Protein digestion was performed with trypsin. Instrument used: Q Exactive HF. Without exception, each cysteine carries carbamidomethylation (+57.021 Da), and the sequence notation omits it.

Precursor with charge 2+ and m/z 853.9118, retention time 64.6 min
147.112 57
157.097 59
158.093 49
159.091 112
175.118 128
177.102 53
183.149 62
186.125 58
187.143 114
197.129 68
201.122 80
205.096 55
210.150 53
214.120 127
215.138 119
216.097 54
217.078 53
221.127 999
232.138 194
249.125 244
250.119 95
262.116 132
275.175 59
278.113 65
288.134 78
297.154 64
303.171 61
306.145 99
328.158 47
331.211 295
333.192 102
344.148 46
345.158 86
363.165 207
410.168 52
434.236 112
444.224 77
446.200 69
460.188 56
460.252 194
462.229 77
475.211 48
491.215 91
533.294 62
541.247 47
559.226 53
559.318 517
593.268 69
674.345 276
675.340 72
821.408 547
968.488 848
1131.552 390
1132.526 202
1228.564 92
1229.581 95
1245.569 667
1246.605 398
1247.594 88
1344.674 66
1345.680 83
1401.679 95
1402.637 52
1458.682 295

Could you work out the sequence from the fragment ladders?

From precursor m/z 853.9118 and charge 2+, the neutral mass comes to 1705.809 Da.

In the y series, reading runs from the C-terminus and begins at water plus a proton (19.018):
y1 175.118: +156.100 = R
y2 232.138: +57.020 = G
y3 331.211: +99.073 = V
y4 460.252: +129.041 = E
y5 559.318: +99.066 = V
y6 674.345: +115.027 = D
y7 821.408: +147.063 = F
y8 968.488: +147.080 = F
y9 1131.552: +163.064 = Y
y11 1344.674: +213.122 = a mass that would fit G + R, or N + V
y12 1401.679: +57.005 = G
y13 1458.682: +57.003 = G
From: last y ion; to: whole peptide (MH+); difference: 248.13 = a mass that would fit F + T

With a proton (1.007) as the starting point, the b ladder from the N-terminus reads:
b2 249.125: +248.118 = a mass that would fit F + T
b3 306.145: +57.020 = G
b4 363.165: +57.020 = G
b5 462.229: +99.064 = V

Between the cleavages of b 462.229 and y 1131.552, by the precursor mass: 114.04 = N

The steps fix [gap 248.118]GGVNYFFDVEVGR, where a mass stands for residues that they leave open.

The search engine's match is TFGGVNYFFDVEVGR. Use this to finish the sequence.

248.118: TF, 248.116 by calculation
The whole peptide comes to 1705.810 Da, against 1705.809 measured.

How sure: 0.99
Peak labels: internal GV = 157.10 | y1-NH3 = 158.09 | y1 = 175.12 | internal FG-CO = 177.10 | internal VN-CO = 186.13 | internal FG = 205.10 | internal VN = 214.12 | a2 = 221.13 | y2 = 232.14 | b2 = 249.13 | internal NY-CO = 250.12 | internal NY = 278.11 | b3-H2O = 288.13 | b3 = 306.15 | internal GGVN = 328.16 | y3 = 331.21 | b4-H2O = 345.16 | b4 = 363.17 | internal FFD = 410.17 | a5 = 434.24 | b5-H2O = 444.22 | y4 = 460.25 | b5 = 462.23 | internal FDVE = 491.22 | y5 = 559.32 | y6 = 674.35 | y7 = 821.41 | y8 = 968.49 | y9 = 1131.55 | y10-NH3 = 1228.56 | b11-H2O = 1229.58 | y10 = 1245.57 | b11 = 1247.59 | y11 = 1344.67 | y11 iso1 = 1345.68 | y12 = 1401.68 | y13 = 1458.68